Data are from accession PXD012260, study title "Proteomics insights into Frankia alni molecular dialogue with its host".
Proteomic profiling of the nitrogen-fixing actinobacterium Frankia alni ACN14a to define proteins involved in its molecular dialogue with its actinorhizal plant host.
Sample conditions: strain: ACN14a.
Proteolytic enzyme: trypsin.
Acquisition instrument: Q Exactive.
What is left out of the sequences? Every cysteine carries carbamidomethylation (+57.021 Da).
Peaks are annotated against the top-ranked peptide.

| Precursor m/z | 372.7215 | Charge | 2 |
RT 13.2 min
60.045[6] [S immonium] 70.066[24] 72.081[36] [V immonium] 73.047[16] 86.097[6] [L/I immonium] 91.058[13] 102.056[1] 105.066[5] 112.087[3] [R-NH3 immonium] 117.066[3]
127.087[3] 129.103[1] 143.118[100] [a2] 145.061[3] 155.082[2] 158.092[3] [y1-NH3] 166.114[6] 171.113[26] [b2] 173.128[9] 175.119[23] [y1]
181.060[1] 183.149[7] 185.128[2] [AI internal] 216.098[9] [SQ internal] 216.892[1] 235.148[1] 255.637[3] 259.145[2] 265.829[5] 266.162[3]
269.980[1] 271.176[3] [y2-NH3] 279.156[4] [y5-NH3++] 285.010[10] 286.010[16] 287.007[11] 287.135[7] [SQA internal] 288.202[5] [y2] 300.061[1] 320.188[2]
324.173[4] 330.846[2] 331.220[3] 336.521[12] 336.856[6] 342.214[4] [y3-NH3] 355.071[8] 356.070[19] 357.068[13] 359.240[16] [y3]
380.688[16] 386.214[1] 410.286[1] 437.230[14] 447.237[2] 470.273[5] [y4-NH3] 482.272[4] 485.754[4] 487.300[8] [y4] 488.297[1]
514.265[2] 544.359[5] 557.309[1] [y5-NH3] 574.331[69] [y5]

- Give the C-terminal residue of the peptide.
  Arginine, written R.

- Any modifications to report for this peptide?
  No, none to report.

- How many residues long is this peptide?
  The peptide has 7 residues.

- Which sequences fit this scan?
  AVSQAIR
Estimated confidence: 0.99

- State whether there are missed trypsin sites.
  Zero missed sites.

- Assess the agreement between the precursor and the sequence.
  The expected m/z is 372.7218, making the error -0.7 ppm.